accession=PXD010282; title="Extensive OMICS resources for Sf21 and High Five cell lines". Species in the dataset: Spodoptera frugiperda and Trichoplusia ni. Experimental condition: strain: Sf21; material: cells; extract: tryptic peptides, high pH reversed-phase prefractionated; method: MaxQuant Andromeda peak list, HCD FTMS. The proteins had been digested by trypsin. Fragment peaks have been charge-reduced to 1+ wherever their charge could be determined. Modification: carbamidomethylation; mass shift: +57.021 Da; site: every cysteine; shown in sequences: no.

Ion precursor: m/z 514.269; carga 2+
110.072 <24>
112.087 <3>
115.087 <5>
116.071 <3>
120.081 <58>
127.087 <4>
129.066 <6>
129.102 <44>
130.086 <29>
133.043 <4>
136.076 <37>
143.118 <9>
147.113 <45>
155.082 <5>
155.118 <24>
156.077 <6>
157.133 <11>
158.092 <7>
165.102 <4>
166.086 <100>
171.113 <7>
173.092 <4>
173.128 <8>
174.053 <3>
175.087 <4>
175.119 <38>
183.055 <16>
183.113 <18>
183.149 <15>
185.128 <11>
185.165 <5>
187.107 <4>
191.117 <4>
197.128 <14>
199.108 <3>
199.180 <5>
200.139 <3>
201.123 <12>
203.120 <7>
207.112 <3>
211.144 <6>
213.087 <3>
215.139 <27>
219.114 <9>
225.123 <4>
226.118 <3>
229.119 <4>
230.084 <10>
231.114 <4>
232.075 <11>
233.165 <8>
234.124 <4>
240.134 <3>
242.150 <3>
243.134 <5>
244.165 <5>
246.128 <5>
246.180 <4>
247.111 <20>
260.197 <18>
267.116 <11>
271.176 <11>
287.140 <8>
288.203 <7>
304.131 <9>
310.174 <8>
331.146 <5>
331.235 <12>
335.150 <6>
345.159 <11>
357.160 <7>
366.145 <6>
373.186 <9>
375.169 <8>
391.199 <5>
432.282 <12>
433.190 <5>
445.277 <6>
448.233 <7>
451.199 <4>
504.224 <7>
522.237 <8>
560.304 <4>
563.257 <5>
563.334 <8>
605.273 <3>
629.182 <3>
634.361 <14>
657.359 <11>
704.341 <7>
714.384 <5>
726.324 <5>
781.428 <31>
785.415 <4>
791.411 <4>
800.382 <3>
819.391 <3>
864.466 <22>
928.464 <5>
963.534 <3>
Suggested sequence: VM(ox)FAMTAIK 99%
Modified residues: oxidation on M2; Elemental formula: C46H78N10O12S2; Theoretical neutral mass: 1026.5242 Da; Bonds covered: 7 of 8; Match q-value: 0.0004; Order taken from the database: A4-M5
Annotation:
| m/z | ion |
|---|---|
| 147.113 | y1 |
| 260.197 | y2 |
| 331.235 | y3 |
| 432.282 | y4 |
| 634.361 | y6 |
| 781.428 | y7 |
| 928.464 | y8 |
| 247.111 | b2 |
| 129.102 | y1-H2O |
| 130.086 | y1-NH3 |
| 864.466 | y8-CH4SO |
| 183.113 | b2-CH4SO |
| 704.341 | b7-CH4SO |
| 219.114 | a2 |
| 304.131 | int(AMT) |
| 375.169 | int(AMTA) |
| 451.199 | int(FAMT) |
| 120.081 | F immonium |